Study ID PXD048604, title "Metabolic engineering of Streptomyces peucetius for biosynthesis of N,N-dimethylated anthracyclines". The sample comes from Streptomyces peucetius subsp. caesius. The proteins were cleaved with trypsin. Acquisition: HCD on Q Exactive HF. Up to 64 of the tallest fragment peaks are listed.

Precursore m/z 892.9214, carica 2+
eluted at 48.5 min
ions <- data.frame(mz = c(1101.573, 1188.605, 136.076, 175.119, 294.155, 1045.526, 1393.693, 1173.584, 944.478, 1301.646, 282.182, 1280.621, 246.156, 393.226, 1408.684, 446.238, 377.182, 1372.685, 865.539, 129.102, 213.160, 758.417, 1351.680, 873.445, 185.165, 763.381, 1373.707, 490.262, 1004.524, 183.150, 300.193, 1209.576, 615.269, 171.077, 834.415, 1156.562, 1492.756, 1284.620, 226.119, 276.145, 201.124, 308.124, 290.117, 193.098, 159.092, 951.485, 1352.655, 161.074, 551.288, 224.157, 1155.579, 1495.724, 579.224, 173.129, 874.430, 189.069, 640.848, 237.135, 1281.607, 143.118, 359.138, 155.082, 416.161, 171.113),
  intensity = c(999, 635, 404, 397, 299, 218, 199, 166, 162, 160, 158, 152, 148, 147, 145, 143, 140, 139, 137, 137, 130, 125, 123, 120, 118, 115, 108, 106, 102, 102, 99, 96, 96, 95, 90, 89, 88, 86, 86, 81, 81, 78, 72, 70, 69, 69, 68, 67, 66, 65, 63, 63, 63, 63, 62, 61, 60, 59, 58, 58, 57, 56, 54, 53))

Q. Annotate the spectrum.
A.
y1+ +R 175.119
y3+ +SD 377.182
y4+ +I 490.262
y6+ +C(+57.02)I 763.381
y7+ +A 834.415
y9+ +IG 1004.524
y10+ +P 1101.573
y10++ 551.288
y11+ +S 1188.605
y12+ +Y 1351.680
y14+ +SG 1495.724
b2+ +GM 189.069
b3+ +T 290.117
b4-H2O+ 359.138
b5-H2O+ 416.161
b6-H2O+ 579.224
a2+ 161.074
int IG-CO 143.118
int IG 171.113
int IS-CO 173.129
int IS 201.124
int SGY 308.124
Y immonium 136.076

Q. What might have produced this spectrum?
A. GMTSGYSPIGAC(+57.02)IISDR
ID confidence: very high
Not ruled out: n/a
Looks chimeric with: VLSLAQQTADQAIAEAR, charge 2, m/z 892.98; its peaks: b2+ 213.160, y2+ 246.156, b3+ 300.193, y4+ 446.238, y7+ 758.417, y8+ 873.445, y9+ 944.478, y10+ 1045.526, y11+ 1173.584, y12+ 1301.646, y13+ 1372.685